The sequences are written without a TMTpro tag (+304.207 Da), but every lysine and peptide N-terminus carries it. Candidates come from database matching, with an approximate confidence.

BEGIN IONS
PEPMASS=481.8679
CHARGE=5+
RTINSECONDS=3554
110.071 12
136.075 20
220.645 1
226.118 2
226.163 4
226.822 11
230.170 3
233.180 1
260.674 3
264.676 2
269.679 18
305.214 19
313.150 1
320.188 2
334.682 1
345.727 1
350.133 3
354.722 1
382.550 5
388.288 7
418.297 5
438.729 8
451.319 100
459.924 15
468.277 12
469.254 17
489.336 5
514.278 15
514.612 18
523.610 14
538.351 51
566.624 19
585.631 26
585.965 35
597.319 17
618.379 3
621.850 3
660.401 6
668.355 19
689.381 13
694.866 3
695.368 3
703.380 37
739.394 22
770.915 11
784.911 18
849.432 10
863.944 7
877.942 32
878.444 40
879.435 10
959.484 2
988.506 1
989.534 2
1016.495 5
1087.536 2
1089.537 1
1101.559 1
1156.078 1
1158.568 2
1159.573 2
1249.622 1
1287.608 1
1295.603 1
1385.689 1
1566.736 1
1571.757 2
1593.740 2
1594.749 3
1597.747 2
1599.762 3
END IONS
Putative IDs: {"YEAAHLRPYYEGLSK": "99%"}
Modifications: only the fixed ones; Formula: C99[13C]14H171N23[15N]4O30; Calculated mass: 2404.3036 Da; Precursor error: -0.2 ppm; Explained intensity: 77%; Bonds covered: 14 of 14; Protein: ABC-type Dipeptide transport protein, periplasmic (dppA, Q6MQU9); Residues: 126-140; Species: Bdellovibrio bacteriovorus
Annotation:
y1 451.319
y2 538.351
b12^2 isotope 878.444
b9^2 703.380
b12^3 isotope 585.965
b12^2 877.942
b12^3 585.631
b4 739.394
imm Y 136.075
tag ion 305.214
b11^3 566.624
b3 668.355
y2^2 269.679
b10^2 784.911
b2 597.319
b9^3 469.254
b10^3 523.610
b1 468.277
imm H 110.071
b11^2 849.432
b5^2 438.729
b7^3 382.550
y1^2 226.163
y2-18^2 260.674
int YEG 350.133
b9-17^2 isotope 695.368
b8^2 621.850
b9-17^2 694.866
b6 989.534
y4-18^2 345.727

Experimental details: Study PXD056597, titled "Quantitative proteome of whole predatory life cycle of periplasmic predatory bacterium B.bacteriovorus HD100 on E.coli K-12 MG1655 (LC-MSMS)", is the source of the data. The biological source of the sample is Bdellovibrio bacteriovorus HD100. Protease: trypsin. Run on Orbitrap Fusion Lumos.